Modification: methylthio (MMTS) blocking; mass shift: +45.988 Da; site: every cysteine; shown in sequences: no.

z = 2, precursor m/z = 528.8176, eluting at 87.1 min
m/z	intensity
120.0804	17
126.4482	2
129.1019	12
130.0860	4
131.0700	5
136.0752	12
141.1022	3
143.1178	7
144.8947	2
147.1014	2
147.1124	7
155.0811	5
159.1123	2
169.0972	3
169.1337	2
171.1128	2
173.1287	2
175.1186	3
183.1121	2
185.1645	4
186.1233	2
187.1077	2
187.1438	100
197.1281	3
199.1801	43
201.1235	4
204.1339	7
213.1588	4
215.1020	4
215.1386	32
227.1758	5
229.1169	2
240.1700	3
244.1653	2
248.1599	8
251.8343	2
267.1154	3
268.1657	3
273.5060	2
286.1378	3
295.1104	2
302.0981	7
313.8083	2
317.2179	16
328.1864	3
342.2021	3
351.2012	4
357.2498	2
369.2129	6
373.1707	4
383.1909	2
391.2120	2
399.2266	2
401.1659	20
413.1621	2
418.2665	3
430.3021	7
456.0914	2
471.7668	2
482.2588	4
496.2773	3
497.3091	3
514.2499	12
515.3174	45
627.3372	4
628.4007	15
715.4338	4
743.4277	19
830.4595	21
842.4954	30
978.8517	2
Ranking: {"LIDADVILGK": "99%"}
Elemental formula: C48H85N11O15 | Theoretical neutral mass: 1055.6227 Da | Error: -1.9 ppm | Matched intensity: 29% | Bonds covered: 6 of 9 | Neutral mass: 1055.621 Da
Marked peaks:
- 147.1124: y1
- 204.1339: y2
- 317.2179: y3
- 430.3021: y4
- 715.4338: y7
- 830.4595: y8
- 227.1758: b2
- 342.2021: b3
- 627.3372: b6
- 129.1019: y1-H2O
- 130.0860: y1-NH3
- 186.1233: y2-H2O
- 187.1077: y2-NH3
- 199.1801: a2
- 286.1378: internal ADV
- 302.0981: internal DAD
- 328.1864: internal DVI
- 401.1659: internal DADV

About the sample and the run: The origin of the sample is Marchantia polymorpha. For digestion, trypsin was used. Instrument used: Orbitrap Exploris 480. Fragmentation used: HCD.